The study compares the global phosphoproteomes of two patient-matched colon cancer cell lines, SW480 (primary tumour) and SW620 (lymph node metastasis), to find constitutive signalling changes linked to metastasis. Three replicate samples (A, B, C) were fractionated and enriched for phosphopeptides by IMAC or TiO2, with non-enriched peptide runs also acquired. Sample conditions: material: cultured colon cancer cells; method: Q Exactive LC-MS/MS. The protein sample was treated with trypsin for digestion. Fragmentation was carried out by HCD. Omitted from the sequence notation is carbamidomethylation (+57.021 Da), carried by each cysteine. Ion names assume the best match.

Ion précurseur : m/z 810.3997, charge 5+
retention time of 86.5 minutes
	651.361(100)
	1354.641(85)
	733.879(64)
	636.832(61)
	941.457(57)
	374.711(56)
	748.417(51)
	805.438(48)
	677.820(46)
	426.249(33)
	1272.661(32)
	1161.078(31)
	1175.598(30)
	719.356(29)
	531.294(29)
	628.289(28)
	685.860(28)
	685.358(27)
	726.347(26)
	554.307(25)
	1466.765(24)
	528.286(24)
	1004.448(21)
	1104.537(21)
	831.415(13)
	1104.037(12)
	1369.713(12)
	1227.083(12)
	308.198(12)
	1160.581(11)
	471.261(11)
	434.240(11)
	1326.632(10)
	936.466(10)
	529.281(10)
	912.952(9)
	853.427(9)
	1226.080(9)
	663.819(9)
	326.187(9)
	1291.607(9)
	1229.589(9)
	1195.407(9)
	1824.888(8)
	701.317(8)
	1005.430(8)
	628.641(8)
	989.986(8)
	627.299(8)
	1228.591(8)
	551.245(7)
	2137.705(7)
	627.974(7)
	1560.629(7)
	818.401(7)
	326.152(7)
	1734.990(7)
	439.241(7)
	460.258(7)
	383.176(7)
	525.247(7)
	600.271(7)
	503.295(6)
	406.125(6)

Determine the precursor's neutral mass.
Neutral mass: 4046.962 Da; formula: (m/z − 1.00728) × 5.

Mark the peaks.
y4 at 426.249, y6 +GA at 554.307, y7 +P at 651.361, y7++ at 326.187, y8 +P at 748.417, y8++ at 374.711, y9 +G at 805.438, y10 +M at 936.466, y13 +PAA at 1175.598, y14 +P at 1272.661, y14++ at 636.832, y15 +P at 1369.713, y15++ at 685.358, y16 +P at 1466.765, y16++ at 733.879, b5 at 600.271, b9 at 1004.448, b10++ +P at 551.245, b12++ +PG at 628.289, b13 +V at 1354.641, b13++ at 677.820, b14++ +P at 726.347, b16++ +PL at 831.415, b17 +Y at 1824.888, b17++ at 912.952, b18++ +G at 941.457, b18+++ at 627.974, b19++ +P at 989.986, b21++ +PM at 1104.037, b22++ +L at 1160.581, b23++ +M at 1226.080, b24++ +M at 1291.607, a13 at 1326.632, PPL internal at 308.198, PPM internal at 326.152, GPPM internal at 383.176, PPPAA internal at 434.240, PPML internal at 439.241, PPPPA internal at 460.258, PPLY internal at 471.261, PPLYG internal at 528.286, PPPPAA internal at 531.294, PPMLMM internal at 701.317, y15++ 13C at 685.860, b21++ 13C at 1104.537

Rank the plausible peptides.
SHHTHPSYGPPGVPPLYGPPMLMMPPPPAAMGPPGAPPGR [0.99]